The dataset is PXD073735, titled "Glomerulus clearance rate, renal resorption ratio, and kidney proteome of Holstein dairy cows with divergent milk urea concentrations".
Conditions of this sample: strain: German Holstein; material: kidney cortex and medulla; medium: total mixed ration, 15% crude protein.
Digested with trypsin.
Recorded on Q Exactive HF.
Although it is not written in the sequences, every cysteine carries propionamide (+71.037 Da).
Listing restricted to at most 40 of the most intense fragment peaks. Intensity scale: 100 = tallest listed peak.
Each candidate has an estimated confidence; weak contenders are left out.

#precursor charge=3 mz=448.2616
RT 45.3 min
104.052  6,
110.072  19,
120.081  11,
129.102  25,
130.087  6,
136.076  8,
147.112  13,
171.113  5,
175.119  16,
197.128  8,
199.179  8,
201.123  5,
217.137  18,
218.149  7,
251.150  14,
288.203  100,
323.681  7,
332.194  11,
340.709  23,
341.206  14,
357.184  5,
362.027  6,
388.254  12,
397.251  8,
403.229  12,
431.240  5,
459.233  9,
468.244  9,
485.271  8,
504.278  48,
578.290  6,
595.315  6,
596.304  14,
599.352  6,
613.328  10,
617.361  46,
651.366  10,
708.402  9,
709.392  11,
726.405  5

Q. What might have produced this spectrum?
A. QIKDQILTDLR - very strong, 99%

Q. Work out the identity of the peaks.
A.
mz,ion
175.119,y1+
288.203,y2+
403.229,y3+
504.278,y4+
617.361,y5+
485.271,b4+
613.328,b5+
599.352,y5-H2O+
468.244,b4-NH3+
595.315,b5-H2O+
596.304,b5-NH3+
708.402,b6-H2O+
709.392,b6-NH3+

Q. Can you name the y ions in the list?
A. y1, y2, y3, y4 and y5.

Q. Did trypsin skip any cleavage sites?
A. Cleavage was missed after K3, for a total of 1.